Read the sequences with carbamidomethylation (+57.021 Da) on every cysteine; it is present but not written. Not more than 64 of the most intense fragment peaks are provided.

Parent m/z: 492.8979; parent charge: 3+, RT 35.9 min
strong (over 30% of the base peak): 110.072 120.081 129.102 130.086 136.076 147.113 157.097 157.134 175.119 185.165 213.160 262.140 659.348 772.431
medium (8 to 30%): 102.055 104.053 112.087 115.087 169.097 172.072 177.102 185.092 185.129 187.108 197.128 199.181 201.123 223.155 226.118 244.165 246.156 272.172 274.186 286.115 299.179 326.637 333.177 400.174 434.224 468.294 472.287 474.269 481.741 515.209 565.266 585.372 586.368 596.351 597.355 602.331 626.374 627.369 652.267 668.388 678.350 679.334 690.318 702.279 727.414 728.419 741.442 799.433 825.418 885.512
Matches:
* PSGSADHFLMTADK (99%)
Modified residues: none | Theoretical neutral mass: 1475.6715 Da | Explained intensity: 43% | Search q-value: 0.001 | Protein match: NADH dehydrogenase I, G subunit (MXAN_2728, Q1D8S8) | Position in protein: 338-351 | Protein's organism: Myxococcus xanthus | Precursor neutral mass: 1475.672 Da | Order not fixed by the main ion series: G3-D6
Marked peaks:
immonium M: 104.053
immonium H: 110.072
immonium F: 120.081
y1-18: 129.102
y1-17: 130.086
y1: 147.113
a2: 157.097
b2: 185.092
y2: 262.140
b7^2: 326.637
y3: 333.177
b8^2: 400.174
y4: 434.224
y8^2: 481.741
b6: 515.209
y5: 565.266
b7: 652.267
y6: 678.350
y13^2: 690.318
y7: 825.418

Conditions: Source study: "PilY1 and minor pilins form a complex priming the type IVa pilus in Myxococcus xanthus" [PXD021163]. This one is from Myxococcus xanthus DK 1622. Sample details: strain: DK1622 derivative. The protease here was trypsin. Analysis was carried out on Q Exactive.